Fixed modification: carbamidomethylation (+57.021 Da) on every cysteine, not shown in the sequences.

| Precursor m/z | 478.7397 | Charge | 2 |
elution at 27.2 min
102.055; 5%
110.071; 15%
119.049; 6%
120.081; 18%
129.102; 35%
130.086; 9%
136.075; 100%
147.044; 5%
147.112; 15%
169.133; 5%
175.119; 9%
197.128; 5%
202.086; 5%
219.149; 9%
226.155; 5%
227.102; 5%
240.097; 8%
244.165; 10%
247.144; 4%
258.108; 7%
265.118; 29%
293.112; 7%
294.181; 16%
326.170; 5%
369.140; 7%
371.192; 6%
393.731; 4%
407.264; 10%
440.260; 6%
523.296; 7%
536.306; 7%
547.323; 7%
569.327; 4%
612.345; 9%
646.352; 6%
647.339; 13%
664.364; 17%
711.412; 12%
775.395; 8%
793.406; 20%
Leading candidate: YEQELFK
Confidence in the match: high
Other contenders: none
Mods: none | Formula: C45H65N9O14 | Error: -0.3 ppm | Protein: Ryanodine receptor 2 (RYR2, Q92736) | Protein positions: 2657-2663 | Neutral mass: 955.465 Da | Residues the ladder does not order: none
Labelled peaks: 102.06 is E immonium, 120.08 is F immonium, 129.10 is y1-H2O, 130.09 is y1-NH3, 136.08 is Y immonium, 147.11 is y1, 240.10 is int. EQ-H2O, 258.11 is int. EQ, 265.12 is a2, 293.11 is b2, 294.18 is y2, 371.19 is int. QEL, 407.26 is y3, 536.31 is y4, 646.35 is y5-H2O, 647.34 is y5-NH3, 664.36 is y5, 775.40 is y6-H2O, 793.41 is y6

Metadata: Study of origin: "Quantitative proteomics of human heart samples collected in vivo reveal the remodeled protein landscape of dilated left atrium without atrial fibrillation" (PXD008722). This sample is of Homo sapiens origin. Sample conditions: material: right atrium biopsy; clinical group: mitral valve regurgitation; fraction: 11. The protease here was trypsin. Fragmentation: HCD; instrument: Q Exactive.